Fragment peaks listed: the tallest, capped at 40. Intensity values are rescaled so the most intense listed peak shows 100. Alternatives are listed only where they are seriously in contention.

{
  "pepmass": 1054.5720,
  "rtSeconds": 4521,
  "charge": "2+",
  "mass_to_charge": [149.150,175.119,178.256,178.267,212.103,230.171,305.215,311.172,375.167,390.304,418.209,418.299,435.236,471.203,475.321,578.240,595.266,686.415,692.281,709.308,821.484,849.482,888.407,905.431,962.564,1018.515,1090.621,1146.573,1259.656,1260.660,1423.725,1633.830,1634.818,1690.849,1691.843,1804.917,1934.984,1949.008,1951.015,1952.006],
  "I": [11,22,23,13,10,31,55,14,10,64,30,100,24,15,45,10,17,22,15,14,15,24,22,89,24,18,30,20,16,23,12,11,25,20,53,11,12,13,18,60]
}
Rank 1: (+304.21)-LGPNYLQIPVNC(+57.02)PYR (prob. 0.99)
Modifications: a TMTpro tag on the N-terminus and carbamidomethylation on C12 | Explained intensity: 73% | Measured neutral mass: 2107.129 Da
Annotated peaks: y1 175.119; internal PN 212.103; whole tag 305.215; internal PVN 311.172; internal PNY 375.167; a1 390.304; y3-NH3 418.209; b1 418.299; y3 435.236; internal PVNC(+57.02) 471.203; b2 475.321; y4-NH3 578.240; y4 595.266; b4 686.415; y5-NH3 692.281; y5 709.308; a5 821.484; b5 849.482; y7-NH3 888.407; y7 905.431; b6 962.564; y8 1018.515; b7 1090.621; y9 1146.573; y10 1259.656; y10 iso1 1260.660; y13 1633.830; y14 1690.849

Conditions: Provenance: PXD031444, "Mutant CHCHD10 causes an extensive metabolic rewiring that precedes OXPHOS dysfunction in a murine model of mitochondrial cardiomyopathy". The sample under study is from Mus musculus. Experimental condition: material: heart. Proteolysis: trypsin. Instrument and fragmentation method: Orbitrap Fusion Lumos, HCD.